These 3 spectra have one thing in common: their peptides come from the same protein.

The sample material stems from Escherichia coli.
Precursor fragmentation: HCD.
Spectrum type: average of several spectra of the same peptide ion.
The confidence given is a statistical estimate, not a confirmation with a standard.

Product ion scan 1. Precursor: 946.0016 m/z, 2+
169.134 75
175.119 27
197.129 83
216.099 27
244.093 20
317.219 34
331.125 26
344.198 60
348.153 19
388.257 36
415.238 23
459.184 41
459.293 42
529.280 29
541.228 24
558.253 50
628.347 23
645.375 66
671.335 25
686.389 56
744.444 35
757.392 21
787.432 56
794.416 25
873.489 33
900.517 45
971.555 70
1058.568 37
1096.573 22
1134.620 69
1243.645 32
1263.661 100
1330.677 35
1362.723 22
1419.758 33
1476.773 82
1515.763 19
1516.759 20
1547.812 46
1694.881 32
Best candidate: PVFAGGVEYAITPEIATR - very strong, 99%
Identified fragments:
ion	m/z
a(2)	169.134
y(1)	175.119
b(2)	197.129
b(3)	344.198
b(4)	415.238
b(6)	529.280
b(7)	628.347
y(6)	686.389
b(8)	757.392
y(7)	787.432
y(8)	900.517
y(9)	971.555
y(10)	1134.620
y(11)	1263.661
y(12)	1362.723
y(13)	1419.758
y(14)	1476.773
y(15)	1547.812
y(16)	1694.881

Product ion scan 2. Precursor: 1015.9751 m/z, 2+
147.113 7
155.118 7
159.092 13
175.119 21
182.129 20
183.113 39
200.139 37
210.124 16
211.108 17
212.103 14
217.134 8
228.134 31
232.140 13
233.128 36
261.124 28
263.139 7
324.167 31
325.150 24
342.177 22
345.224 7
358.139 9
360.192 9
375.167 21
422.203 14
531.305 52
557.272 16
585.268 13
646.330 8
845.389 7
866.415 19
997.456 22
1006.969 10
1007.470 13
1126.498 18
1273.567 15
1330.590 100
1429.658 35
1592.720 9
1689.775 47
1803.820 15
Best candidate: QVNPYVGFEMGYDWLGR - very strong, 99%
Identified fragments:
ion	m/z
immonium W	159.092
y(1)	175.119
a(2)	200.139
b(2)-H2O	210.124
b(2)-NH3	211.108
internal-NP	212.103
b(2)	228.134
y(2)	232.140
internal-PY-CO	233.128
internal-PY	261.124
internal-YV	263.139
b(3)-H2O	324.167
b(3)-NH3	325.150
b(3)	342.177
y(3)	345.224
internal-PYV	360.192
internal-NPY	375.167
b(4)-NH3	422.203
y(4)	531.305
b(5)-NH3	585.268
y(5)	646.330
y(14)^2+	845.389
y(7)	866.415
y(8)	997.456
precursor-H2O^2+	1006.969
precursor-NH3^2+	1007.470
y(9)	1126.498
y(10)	1273.567
y(11)	1330.590
y(12)	1429.658
y(13)	1592.720
y(14)	1689.775
y(15)	1803.820

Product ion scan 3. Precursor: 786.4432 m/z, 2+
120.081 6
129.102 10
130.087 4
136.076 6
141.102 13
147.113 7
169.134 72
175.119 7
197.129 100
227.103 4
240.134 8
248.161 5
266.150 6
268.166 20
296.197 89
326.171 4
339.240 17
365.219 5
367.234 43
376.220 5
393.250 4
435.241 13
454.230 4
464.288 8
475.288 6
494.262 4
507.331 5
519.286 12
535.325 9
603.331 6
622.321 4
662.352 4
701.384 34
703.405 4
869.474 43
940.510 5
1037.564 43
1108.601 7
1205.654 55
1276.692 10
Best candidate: PVVAPAPAPAPEVQTK - very strong, 99%
Identified fragments:
ion	m/z
y(1)-H2O	129.102
y(1)-NH3	130.087
y(1)	147.113
a(2)	169.134
b(2)	197.129
internal-PE	227.103
internal-APA	240.134
y(2)	248.161
internal-PAP	266.150
internal-VAP	268.166
b(3)	296.197
internal-PEV	326.171
a(4)	339.240
b(4)	367.234
y(3)	376.220
y(8)^2+	435.241
internal-PEVQ	454.230
b(5)	464.288
y(4)	475.288
internal-PAPEV	494.262
a(6)	507.331
y(10)^2+	519.286
b(6)	535.325
y(12)^2+	603.331
internal-PAPEVQ	622.321
y(6)	701.384
y(8)	869.474
y(9)	940.510
y(10)	1037.564
y(11)	1108.601
y(12)	1205.654
y(13)	1276.692

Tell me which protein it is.
Outer membrane protein A (ompA, P0A910).

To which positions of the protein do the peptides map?
QVNPYVGFEMGYDWLGR (65-81), PVFAGGVEYAITPEIATR (142-159), PVVAPAPAPAPEVQTK (198-213).

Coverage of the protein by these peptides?
Coverage by residue: 51 of 346 (15%).